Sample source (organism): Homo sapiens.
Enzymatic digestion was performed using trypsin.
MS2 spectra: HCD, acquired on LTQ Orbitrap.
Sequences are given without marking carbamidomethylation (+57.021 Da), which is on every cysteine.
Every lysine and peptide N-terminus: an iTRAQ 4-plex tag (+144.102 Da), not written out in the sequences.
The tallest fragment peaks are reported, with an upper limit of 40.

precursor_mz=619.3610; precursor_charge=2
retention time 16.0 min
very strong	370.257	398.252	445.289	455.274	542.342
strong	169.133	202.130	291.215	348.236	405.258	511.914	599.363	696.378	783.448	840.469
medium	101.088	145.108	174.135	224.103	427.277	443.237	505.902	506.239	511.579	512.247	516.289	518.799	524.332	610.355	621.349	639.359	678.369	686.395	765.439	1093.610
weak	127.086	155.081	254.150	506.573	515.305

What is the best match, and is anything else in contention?
GPVGPSGPPGK
P(correct): 99%

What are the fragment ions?
127.086 GP-CO internal | 145.108 tag ion | 155.081 GP internal | 174.135 a1 | 202.130 b1 | 254.150 PVG internal | 291.215 y1 | 348.236 y2 | 370.257 a3 | 398.252 b3 | 427.277 y3-H2O | 445.289 y3 | 455.274 b4 | 518.799 y10++ | 524.332 y4-H2O | 542.342 y4 | 599.363 y5 | 610.355 precursor-H2O++ | 621.349 b6-H2O | 639.359 b6 | 678.369 b7-H2O | 686.395 y6 | 696.378 b7 | 765.439 y7-H2O | 783.448 y7 | 840.469 y8

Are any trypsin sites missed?
The peptide contains none.

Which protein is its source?
Collagen alpha-1(III) chain (COL3A1, P02461), residues 1140 to 1150.

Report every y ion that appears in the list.
y1, y2, y3, y4, y5, y6, y7, y8 and y10.